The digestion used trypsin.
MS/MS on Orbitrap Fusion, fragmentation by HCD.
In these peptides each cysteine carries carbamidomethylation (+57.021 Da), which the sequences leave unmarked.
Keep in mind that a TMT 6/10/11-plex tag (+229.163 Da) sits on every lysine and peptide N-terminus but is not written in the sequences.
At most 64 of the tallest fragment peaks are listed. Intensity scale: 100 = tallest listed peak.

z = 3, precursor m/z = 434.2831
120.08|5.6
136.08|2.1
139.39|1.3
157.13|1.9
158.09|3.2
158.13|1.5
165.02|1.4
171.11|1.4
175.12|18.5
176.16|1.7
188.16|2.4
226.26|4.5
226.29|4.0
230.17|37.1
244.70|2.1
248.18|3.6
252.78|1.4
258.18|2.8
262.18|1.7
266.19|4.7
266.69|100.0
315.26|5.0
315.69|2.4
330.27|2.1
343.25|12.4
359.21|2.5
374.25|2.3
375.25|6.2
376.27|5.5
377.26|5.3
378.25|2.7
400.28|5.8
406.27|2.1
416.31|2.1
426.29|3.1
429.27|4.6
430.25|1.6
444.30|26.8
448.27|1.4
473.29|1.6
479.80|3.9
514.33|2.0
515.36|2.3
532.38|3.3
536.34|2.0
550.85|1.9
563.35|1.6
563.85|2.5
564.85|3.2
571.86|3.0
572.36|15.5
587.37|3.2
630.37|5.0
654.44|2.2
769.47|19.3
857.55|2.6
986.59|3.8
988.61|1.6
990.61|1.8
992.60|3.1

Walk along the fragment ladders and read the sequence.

Precursor record: m/z 434.2831 | charge 3+ | neutral mass 1299.827 Da.

y-ion ladder, read starting at the C-terminus, from H2O plus a proton (19.018):
y1 175.12: +156.10 = R
y2 532.38: +357.26 = K(+229.16)
y ion 857.55: +325.17 = a stretch that the mass alone does not identify
Delta (MH+ - last y): 443.28 = tentatively L/I + T, after taking off the terminal +229.16, order unknown

With a proton (1.007) as the starting point, the b ladder from the N-terminus reads:
b1 343.25: +342.24 = L/I with the terminal +229.16
b2 444.30: +101.05 = T
b4 654.44: +210.14 = tentatively L/I + P, order unknown
b5 769.47: +115.03 = D
Between the last b ion and the whole peptide (MH+ - H2O): 513.35 = tentatively K(+229.16) + R, order unknown

Sequence with mass gaps: LT[210.14 Da]DKR. Mass does not tell L from I, so L stands for either.

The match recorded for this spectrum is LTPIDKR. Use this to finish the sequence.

PI accounts for the 210.14 gap (calc. 210.137).
Peptide mass: 1299.828 Da (calculated).

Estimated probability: 0.95
Fragment annotation: {"266.69": "y2++", "230.17": "whole tag", "444.30": "b2", "769.47": "b5", "175.12": "y1", "343.25": "b1", "315.26": "a1", "630.37": "y3-NH3", "429.27": "y5++", "479.80": "y6++", "532.38": "y2", "158.09": "y1-NH3", "426.29": "b2-H2O", "258.18": "y2-NH3++", "857.55": "y5", "315.69": "y3-NH3++", "654.44": "b4", "416.31": "a2", "473.29": "internal DK"}